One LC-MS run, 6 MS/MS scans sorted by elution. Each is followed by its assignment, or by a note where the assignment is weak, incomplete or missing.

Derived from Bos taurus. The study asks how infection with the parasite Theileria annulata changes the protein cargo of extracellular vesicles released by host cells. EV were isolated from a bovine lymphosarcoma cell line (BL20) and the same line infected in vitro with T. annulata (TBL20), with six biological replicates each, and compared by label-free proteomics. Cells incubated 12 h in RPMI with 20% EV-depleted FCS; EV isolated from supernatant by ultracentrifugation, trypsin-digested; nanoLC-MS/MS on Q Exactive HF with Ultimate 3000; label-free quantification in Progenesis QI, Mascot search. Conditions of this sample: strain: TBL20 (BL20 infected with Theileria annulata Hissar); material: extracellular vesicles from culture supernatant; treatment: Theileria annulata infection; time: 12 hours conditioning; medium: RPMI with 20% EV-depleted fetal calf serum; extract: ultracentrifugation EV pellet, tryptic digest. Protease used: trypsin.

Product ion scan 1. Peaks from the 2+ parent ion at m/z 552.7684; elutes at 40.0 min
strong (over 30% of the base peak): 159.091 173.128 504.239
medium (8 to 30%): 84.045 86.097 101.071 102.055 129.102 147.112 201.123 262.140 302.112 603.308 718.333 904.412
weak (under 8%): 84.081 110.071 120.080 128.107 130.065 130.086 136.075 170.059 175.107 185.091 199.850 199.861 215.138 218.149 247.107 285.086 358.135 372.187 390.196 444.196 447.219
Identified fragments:
147.112  y1 +K
262.140  y2 +D
390.196  y3 +Q
447.219  y4 +G
504.239  y5 +G
603.308  y6 +V
718.333  y7 +D
904.412  y8 +W
201.123  b2 +TV
129.102  y1-H2O
130.086  y1-NH3
372.187  y3-H2O
444.196  y8-NH3^2
173.128  a2
302.112  internal-WD
358.135  internal-GGQD
84.045  Imm-Q-NH3
84.081  Imm-K-NH3
101.071  Imm-Q
159.091  Imm-W
ID: TVWDVGGQDK
Chance of being right: 99%
Could also be: none found
Share of listed intensity explained: 77%
Specificity: one end was not made by the enzyme
Stretches of unproven order: T1-V2

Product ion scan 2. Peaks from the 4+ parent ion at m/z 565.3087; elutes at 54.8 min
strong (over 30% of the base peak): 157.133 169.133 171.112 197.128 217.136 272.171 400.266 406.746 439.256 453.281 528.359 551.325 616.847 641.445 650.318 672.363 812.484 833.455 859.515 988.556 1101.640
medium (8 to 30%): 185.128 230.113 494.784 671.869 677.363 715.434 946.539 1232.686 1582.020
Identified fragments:
272.171  y2 +PR
400.266  y3 +K
528.359  y4 +K
641.445  y5 +I
859.515  y7 +SM
988.556  y8 +E
494.784  y8^2
1101.640  y9 +L
551.325  y9^2
1232.686  y10 +M
616.847  y10^2
453.281  b5
671.869  y11-H2O^2
672.363  y11-NH3^2
169.133  internal-PV-CO
197.128  internal-PV
230.113  internal-TQ
ID: AGKPVIC[+57.0215]ATQMLESMIKKPR
Chance of being right: 90%
Could also be: none found
Share of listed intensity explained: 57%
Stretches of unproven order: A1-V5, I6-Q10, S14-M15, P19-R20

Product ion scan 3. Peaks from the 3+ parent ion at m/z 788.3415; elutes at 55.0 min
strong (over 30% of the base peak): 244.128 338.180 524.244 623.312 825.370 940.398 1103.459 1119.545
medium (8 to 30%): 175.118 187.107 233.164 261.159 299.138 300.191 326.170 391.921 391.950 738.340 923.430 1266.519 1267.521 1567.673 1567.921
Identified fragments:
175.118  y1 +R
338.180  y2 +Y
524.244  y4 +GE
623.312  y5 +V
738.340  y6 +D
825.370  y7 +S
940.398  y8 +D
1103.459  y9 +Y
1266.519  y10 +Y
261.159  b2 +FI
233.164  a2
1267.521  y10 M+1
ID: FIYNQEETAYYDSDVGEYR as its M+1 isotope
Chance of being right: 99%
Could also be: none found
Share of listed intensity explained: 58%
Stretches of unproven order: F1-I2, Y3-A9, G16-E17

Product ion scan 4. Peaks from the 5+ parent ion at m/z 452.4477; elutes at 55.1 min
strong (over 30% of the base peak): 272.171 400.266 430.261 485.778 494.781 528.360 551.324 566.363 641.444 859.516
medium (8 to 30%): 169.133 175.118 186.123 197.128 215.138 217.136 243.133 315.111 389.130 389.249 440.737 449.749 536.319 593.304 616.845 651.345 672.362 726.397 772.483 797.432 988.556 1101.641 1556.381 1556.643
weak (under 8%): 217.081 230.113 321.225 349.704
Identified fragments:
175.118  y1 +R
272.171  y2 +P
400.266  y3 +K
528.360  y4 +K
641.444  y5 +I
321.225  y5^2
772.483  y6 +M
859.516  y7 +S
430.261  y7^2
988.556  y8 +E
494.781  y8^2
1101.641  y9 +L
551.324  y9^2
616.845  y10^2 +M
566.363  b6
726.397  b7 +C[+57.0215]
797.432  b8 +A
485.778  y8-H2O^2
672.362  y11-NH3^2
440.737  b9-H2O^2
169.133  internal-PV-CO
186.123  internal-GK
197.128  internal-PV
215.138  internal-LE-CO
217.081  internal-ES
230.113  internal-TQ
243.133  internal-LE
ID: AGKPVIC[+57.0215]ATQMLESMIKKPR
Chance of being right: 99%
Could also be: none found
Share of listed intensity explained: 80%
Stretches of unproven order: A1-I6, T9-Q10

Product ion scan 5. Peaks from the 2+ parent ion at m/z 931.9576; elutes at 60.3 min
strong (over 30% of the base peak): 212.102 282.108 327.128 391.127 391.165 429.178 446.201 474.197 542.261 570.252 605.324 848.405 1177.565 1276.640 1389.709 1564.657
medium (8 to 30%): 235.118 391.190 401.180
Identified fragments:
605.324  y7
848.405  y9 +EN
1177.565  y12 +TEV
1276.640  y13 +V
1389.709  y14 +L
212.102  b2 +[+57.0215]-GP
327.128  b3 +D
474.197  b4 +F
446.201  a4
ID: [+57.0215]-GPDFLVTEVENGGSLGSK
Chance of being right: 30%
Could also be: none found

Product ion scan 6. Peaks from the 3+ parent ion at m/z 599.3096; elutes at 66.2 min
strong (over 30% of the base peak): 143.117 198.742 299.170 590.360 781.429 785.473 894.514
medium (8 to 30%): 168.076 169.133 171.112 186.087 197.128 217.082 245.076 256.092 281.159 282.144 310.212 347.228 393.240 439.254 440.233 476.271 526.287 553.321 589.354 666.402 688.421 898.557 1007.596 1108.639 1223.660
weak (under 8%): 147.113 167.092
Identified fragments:
440.233  y3 +AH[+57.0215]R
553.321  y4 +I
666.402  y5 +I
781.429  y6 +D
894.514  y7 +I
1007.596  y8 +I
1108.639  y9 +T
1223.660  y10 +D
171.112  b2 +GL
143.117  a2
ID: GLGTDEDTIIDIIAH[+57.0215]R
Chance of being right: 70%
Could also be: none found